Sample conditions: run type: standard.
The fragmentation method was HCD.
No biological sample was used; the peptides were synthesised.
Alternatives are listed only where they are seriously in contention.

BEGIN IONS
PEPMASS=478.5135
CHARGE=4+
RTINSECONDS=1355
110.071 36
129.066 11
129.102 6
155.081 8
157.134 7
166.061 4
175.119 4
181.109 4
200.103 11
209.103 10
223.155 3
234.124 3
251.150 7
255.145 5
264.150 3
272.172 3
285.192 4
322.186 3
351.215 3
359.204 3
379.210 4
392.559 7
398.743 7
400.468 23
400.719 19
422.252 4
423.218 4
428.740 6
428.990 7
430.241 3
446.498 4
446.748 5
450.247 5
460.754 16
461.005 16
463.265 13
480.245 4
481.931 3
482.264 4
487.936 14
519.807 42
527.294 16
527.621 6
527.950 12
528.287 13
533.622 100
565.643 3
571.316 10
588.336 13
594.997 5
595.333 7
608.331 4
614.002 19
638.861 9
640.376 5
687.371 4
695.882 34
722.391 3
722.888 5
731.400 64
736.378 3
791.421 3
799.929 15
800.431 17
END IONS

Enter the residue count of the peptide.
Residues: 18.

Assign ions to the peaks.
175.119	y1
272.172	y2
359.204	y3
430.241	y4
527.294	y5
264.150	y5^2+
640.376	y6
398.743	y7^2+
463.265	y8^2+
519.807	y9^2+
588.336	y10^2+
392.559	y10^3+
638.861	y11^2+
695.882	y12^2+
731.400	y13^2+
487.936	y13^3+
799.929	y14^2+
533.622	y14^3+
571.316	y15^3+
428.740	y15^4+
594.997	y16^3+
446.498	y16^4+
614.002	y17^3+
460.754	y17^4+
129.066	b2
200.103	b3
450.247	b5
736.378	b8
255.145	y2-17
687.371	y12-17^2+
722.391	y13-18^2+
722.888	y13-17^2+
791.421	y14-17^2+
422.252	a5
181.109	internal HA-28
209.103	internal HA
223.155	internal IH-28
251.150	internal IH
322.186	internal AIH
379.210	internal GAIH
110.071	imm. H
428.990	y15^4+ isotope
446.748	y16^4+ isotope
461.005	y17^4+ isotope
595.333	y16^3+ isotope
800.431	y14^2+ isotope

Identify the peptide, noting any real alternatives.
AGAIHANTHLERIPASPR [99%]